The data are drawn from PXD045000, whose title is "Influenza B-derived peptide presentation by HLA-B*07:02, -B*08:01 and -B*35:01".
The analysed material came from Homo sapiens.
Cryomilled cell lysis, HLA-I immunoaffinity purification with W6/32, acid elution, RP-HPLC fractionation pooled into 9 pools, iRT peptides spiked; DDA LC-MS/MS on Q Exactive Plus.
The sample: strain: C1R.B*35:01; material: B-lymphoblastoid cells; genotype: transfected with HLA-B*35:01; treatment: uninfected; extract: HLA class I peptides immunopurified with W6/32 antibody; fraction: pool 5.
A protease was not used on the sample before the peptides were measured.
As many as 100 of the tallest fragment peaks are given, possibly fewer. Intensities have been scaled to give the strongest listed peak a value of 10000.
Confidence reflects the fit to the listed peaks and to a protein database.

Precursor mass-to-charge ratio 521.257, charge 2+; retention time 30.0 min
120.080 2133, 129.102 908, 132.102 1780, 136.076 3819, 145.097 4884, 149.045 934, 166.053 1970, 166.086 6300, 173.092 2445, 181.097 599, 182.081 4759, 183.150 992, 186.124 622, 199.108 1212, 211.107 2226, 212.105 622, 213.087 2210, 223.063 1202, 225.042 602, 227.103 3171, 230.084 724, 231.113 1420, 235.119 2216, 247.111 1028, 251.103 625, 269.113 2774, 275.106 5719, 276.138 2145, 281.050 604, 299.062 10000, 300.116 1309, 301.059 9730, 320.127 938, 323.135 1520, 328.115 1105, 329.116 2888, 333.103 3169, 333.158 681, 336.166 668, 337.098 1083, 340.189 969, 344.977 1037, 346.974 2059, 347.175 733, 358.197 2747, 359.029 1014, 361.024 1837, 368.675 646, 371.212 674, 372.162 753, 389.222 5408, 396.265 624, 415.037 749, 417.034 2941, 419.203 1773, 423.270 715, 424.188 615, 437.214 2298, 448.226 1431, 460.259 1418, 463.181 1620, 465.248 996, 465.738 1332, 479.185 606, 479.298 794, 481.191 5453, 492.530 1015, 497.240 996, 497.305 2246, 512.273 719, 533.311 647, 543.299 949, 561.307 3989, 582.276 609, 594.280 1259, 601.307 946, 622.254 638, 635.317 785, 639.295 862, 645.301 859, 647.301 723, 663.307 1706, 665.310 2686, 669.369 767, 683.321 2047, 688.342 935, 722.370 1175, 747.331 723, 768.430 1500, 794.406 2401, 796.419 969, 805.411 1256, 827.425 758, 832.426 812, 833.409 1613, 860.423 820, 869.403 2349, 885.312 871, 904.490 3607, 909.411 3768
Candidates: {"TAM(ox)KIPDSY": "90%"}
Chemical formula: C45H72N10O16S
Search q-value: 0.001
Protein's organism: Homo sapiens
Observed mass: 1040.499 Da
Residues the ladder does not order: T1-A2, P6-D7
Fragment matches:
- y4, 481.191
- internal M(ox)KI, 389.222
- a2, 145.097
- y1, 182.081
- b5, 561.307
- Y immonium, 136.076
- y2, 269.113
- b2, 173.092
- y7, 869.403
- b5-CH4SO, 497.305
- y4-H2O, 463.181
- b4, 448.226
- internal AM(ox)KI, 460.259
- y5, 594.280
- y7-CH4SO, 805.411
- y6, 722.370
- b8-CH4SO, 796.419
- b5-H2O, 543.299
- b3, 320.127
- b8, 860.423
- a8, 832.426
- internal AM(ox)K, 347.175
- a5, 533.311
- y2-H2O, 251.103